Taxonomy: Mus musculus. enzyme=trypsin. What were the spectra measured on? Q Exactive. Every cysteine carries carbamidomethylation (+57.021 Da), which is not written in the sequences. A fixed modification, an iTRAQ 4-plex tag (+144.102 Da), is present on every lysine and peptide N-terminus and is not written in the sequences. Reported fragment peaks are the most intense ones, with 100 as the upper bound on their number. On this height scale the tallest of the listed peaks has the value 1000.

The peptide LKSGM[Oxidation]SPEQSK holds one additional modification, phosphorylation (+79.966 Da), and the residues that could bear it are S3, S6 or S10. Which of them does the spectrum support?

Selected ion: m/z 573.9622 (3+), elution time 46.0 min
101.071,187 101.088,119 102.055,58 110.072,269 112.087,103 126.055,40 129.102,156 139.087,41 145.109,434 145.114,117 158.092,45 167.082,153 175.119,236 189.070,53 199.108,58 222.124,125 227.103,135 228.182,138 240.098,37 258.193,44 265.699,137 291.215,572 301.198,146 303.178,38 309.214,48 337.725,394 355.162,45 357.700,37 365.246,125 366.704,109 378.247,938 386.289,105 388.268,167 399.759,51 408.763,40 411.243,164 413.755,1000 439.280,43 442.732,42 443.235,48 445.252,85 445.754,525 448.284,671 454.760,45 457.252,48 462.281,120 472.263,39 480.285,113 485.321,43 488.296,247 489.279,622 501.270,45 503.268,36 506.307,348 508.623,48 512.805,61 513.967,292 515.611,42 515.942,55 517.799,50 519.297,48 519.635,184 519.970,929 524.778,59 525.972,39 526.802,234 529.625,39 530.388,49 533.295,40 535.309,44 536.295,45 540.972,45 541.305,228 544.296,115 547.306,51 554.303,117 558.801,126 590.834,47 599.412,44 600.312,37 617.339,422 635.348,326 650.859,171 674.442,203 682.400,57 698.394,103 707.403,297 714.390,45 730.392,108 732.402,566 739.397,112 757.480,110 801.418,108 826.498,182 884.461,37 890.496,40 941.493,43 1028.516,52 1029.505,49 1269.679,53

The modification resides on S6; written in full, LKSGM[Oxidation]S[Phospho]PEQSK. S6 accounts for b4++ at 337.725, b5++ at 411.243 and b4+ at 674.442, which S3 cannot do. Localization to S6 is in line with y2+ at 378.247, y3+ at 506.307 and y5+ at 732.402; localization to S10 is not.

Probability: 0.99
Assignments: 101.071 -> imm. Q; 102.055 -> imm. E; 145.109 -> whole tag; 258.193 -> b1+; 265.699 -> b2++; 291.215 -> y1+; 309.214 -> b3++; 337.725 -> b4++; 355.162 -> int. PEQ; 357.700 -> y5-H2O++; 366.704 -> y5++; 378.247 -> y2+; 411.243 -> b5++; 445.754 -> b6-H3PO4++; 488.296 -> y3-H2O+; 489.279 -> y3-NH3+; 506.307 -> y3+; 530.388 -> b2+; 541.305 -> precursor-H3PO4+++; 558.801 -> b8-H3PO4++; 599.412 -> b3-H2O+; 617.339 -> y4-H2O+; 635.348 -> y4+; 674.442 -> b4+; 714.390 -> y5-H2O+; 732.402 -> y5+; 757.480 -> b5-CH4SO+; 801.418 -> y6-H3PO4+; 890.496 -> b6-H3PO4+